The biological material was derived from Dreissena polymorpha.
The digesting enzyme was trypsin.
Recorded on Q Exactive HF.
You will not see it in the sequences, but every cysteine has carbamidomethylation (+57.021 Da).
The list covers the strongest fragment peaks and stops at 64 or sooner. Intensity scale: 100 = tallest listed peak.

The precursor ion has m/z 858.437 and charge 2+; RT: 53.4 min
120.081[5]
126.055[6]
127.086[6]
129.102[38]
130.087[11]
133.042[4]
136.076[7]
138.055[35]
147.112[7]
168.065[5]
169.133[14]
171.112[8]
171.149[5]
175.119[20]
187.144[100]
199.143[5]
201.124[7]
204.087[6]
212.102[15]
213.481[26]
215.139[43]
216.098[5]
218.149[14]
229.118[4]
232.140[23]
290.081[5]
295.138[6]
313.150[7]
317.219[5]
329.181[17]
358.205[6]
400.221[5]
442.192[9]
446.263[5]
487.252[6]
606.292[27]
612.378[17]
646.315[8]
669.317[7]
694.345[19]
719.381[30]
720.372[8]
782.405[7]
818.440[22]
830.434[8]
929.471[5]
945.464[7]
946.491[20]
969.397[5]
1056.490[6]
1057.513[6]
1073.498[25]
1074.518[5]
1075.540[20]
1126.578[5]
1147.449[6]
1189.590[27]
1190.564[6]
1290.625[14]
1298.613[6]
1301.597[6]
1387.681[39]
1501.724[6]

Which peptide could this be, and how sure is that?
TINPTNEQVICEVAK 0.99

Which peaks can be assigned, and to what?
129.102 [y1-H2O+]; 130.087 [y1-NH3+]; 133.042 [immonium C(cam)]; 147.112 [y1+]; 171.112 [internal VA]; 187.144 [a2+]; 201.124 [y2-NH3+]; 212.102 [internal NP]; 215.139 [b2+]; 216.098 [internal TN]; 218.149 [y2+]; 229.118 [internal EV]; 290.081 [internal CE]; 295.138 [internal NPT-H2O]; 313.150 [internal NPT]; 317.219 [y3+]; 329.181 [b3+]; 442.192 [internal PTNE]; 446.263 [y4+]; 606.292 [y5+]; 669.317 [internal PTNEQV]; 694.345 [y12++]; 719.381 [y6+]; 818.440 [y7+]; 929.471 [y8-NH3+]; 946.491 [y8+]; 1075.540 [y9+]; 1189.590 [y10+]; 1290.625 [y11+]; 1387.681 [y12+]; 1501.724 [y13+]

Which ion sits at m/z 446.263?
The peak at m/z 446.263 is the ion y4+, which here means the last 4 residues (EVAK), charge 1+.

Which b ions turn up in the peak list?
b2 and b3.

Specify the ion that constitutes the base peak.
m/z 187.144 is identified as a2+, representing the first 2 residues (TI), charge 1+, minus CO.